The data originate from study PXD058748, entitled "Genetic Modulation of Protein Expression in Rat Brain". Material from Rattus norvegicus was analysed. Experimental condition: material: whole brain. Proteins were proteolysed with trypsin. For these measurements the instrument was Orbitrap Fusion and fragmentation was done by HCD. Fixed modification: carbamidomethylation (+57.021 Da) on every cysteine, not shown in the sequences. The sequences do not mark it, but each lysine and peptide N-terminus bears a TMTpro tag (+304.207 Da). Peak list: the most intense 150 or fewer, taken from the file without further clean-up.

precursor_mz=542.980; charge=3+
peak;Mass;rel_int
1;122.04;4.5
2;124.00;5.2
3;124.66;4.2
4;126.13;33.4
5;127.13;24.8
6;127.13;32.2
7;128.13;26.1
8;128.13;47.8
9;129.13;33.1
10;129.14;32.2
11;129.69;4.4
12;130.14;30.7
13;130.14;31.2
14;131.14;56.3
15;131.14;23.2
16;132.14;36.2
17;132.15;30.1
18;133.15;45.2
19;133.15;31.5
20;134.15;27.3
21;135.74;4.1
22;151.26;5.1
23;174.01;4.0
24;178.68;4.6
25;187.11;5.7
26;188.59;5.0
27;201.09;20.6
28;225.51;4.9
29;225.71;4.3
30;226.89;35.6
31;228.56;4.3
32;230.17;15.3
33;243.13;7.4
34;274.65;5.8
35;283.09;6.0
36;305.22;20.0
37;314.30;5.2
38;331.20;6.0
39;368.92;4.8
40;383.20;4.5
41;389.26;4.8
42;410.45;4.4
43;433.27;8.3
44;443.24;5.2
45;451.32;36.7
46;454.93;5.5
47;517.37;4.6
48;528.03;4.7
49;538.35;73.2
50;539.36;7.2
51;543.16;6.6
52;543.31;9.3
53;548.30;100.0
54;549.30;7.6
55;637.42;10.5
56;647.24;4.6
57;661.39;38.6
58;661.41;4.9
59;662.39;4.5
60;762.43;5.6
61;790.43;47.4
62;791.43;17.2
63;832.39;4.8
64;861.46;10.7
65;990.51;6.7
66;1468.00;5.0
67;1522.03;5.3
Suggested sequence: QDLEAEVSK, 99%
Calculated monoisotopic mass: 1625.9121 Da; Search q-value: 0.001; Precursor neutral mass: 1625.918 Da; Residues the ladder does not order: none
Labelled peaks: 126.13 reporter, 127.13 reporter, 127.13 reporter, 128.13 reporter, 128.13 reporter, 129.13 reporter, 129.14 reporter, 130.14 reporter, 130.14 reporter, 131.14 reporter, 131.14 reporter, 132.14 reporter, 132.15 reporter, 133.15 reporter, 133.15 reporter, 134.15 reporter, 187.11 int(VS), 201.09 int(EA), 243.13 int(LE), 305.22 cleaved tag, 433.27 b1, 451.32 y1, 538.35 y2, 539.36 y2 isotope, 548.30 b2, 549.30 b2 isotope, 637.42 y3, 661.39 b3, 662.39 b3 isotope, 762.43 a4, 790.43 b4, 791.43 b4 isotope, 861.46 b5, 990.51 b6